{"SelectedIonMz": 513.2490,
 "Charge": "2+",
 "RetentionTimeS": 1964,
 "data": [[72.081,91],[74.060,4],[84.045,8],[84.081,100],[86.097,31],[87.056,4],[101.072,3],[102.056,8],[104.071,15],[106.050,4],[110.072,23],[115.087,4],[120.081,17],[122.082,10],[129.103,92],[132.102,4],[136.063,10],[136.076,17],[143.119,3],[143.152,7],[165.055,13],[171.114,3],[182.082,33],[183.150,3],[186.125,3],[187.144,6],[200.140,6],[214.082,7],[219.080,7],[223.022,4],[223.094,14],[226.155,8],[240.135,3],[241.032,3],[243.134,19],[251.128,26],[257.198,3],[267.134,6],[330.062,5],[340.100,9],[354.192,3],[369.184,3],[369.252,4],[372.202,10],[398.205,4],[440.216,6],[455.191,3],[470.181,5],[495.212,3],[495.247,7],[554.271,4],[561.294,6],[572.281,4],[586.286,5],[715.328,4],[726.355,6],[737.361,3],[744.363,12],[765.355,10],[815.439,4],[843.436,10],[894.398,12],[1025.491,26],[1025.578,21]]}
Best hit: [Gln->pyro-Glu]-QAKETSHEL
Reliability: 99%
Elemental formula: C43H68N12O17
Monoisotopic mass: 1024.4825 Da
Precursor mass error: +0.9 ppm
Intensity explained: 33%
Bond coverage: 5 of 8
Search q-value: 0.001
Taxon: Homo sapiens
Measured neutral mass: 1024.483 Da
Order not fixed by the main ion series: Q1-K3, T5-S6
Labelled peaks: y(1) at 132.102; y(3) at 398.205; y(5) at 586.286; y(6) at 715.328; b(4) at 440.216; b(7) at 765.355; b(8) at 894.398; y(2)-H2O at 243.134; a(1) at 84.045; a(7) at 737.361; parent at 1025.491; Imm-T at 74.060; Imm-K-NH3 at 84.081; Imm-L/I at 86.097; Imm-Q at 101.072; Imm-E at 102.056; Imm-H at 110.072

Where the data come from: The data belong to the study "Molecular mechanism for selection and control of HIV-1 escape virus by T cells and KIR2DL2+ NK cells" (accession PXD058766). The study's record names Homo sapiens and Human immunodeficiency virus 1. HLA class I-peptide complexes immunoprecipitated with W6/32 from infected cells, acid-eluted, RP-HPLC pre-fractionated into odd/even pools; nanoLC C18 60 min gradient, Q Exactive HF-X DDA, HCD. Conditions of this sample: strain: CD4.221-C*12:02; material: B lymphoblastoid cells; treatment: HIV-1 NL4-3 PolV472A infection; genotype: virus Pol V472A mutant; time: 3 days post infection; extract: HLA class I peptides (W6/32 immunoprecipitation); fraction: odd fraction pool. Measurement was carried out with no protease digestion.